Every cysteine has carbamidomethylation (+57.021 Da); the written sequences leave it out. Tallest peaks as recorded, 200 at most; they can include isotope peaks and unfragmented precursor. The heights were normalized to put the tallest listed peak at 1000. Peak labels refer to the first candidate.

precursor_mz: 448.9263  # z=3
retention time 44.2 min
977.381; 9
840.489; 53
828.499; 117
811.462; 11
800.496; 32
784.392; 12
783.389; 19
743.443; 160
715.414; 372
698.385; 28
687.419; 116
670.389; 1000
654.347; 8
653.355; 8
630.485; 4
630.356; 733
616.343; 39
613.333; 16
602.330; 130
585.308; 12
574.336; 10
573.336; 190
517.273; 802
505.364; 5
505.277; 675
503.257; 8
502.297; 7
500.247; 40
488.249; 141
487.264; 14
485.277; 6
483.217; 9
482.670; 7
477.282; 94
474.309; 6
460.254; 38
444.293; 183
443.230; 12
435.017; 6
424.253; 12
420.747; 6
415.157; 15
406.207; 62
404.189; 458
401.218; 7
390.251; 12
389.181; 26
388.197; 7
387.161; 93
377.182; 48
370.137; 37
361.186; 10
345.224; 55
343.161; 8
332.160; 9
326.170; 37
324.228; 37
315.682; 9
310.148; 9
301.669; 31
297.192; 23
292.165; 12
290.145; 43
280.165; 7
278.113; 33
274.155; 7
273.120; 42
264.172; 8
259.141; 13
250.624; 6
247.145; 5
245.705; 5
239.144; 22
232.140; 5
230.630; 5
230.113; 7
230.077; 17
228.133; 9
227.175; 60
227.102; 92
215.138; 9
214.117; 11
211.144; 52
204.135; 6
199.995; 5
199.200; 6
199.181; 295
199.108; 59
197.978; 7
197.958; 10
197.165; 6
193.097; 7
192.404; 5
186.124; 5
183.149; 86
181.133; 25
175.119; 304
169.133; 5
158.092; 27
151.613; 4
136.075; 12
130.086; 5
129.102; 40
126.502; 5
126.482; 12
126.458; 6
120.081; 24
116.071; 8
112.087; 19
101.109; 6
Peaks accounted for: 175.119 y1; 290.145 y2; 404.189 y3; 517.273 y4; 259.141 y4++; 630.356 y5; 315.682 y5++; 743.443 y6; 840.489 y7; 420.747 y7++; 292.165 b2; 406.207 b3; 505.277 b4; 602.330 b5; 301.669 b5++; 715.414 b6; 828.499 b7; 158.092 y1-NH3; 273.120 y2-NH3; 387.161 y3-NH3; 500.247 y4-NH3; 250.624 y4-NH3++; 613.333 y5-NH3; 274.155 b2-H2O; 388.197 b3-H2O; 389.181 b3-NH3; 487.264 b4-H2O; 488.249 b4-NH3; 585.308 b5-NH3; 698.385 b6-NH3; 101.109 a1; 264.172 a2; 477.282 a4; 574.336 a5; 687.419 a6; 183.149 PL-CO internal; 186.124 NV-CO internal; 211.144 PL internal; 214.117 NV internal; 228.133 IN internal; 230.077 ND internal; 278.113 YN internal; 343.161 IND internal; 377.182 YNV internal; 424.253 NVPL internal; 112.087 imm(R-NH3); 136.075 imm(Y)
Call: KYNVPLLINDR [99%]
PTMs: none
Formula: C61H101N17O17
Monoisotopic mass: 1343.7561 Da
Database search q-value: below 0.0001
Protein's organism: Sordaria macrospora
Observed mass: 1343.757 Da
Looks chimeric with: LIPEVIGR (2+), giving 227.175 b2; 232.140 y2; 324.228 b3; 345.224 y3; 444.293 y4; 573.336 y5; 670.389 y6

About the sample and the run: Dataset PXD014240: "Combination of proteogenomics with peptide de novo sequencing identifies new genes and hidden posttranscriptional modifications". Sampled organism(s): Sordaria macrospora. Sample conditions: strain: R19027 (wild type); genotype: wild type; genome: PRJNA391581; material: mycelium; time: 7 days; medium: BMM liquid medium; method: trypsin digestion, pH 8. enzyme=trypsin.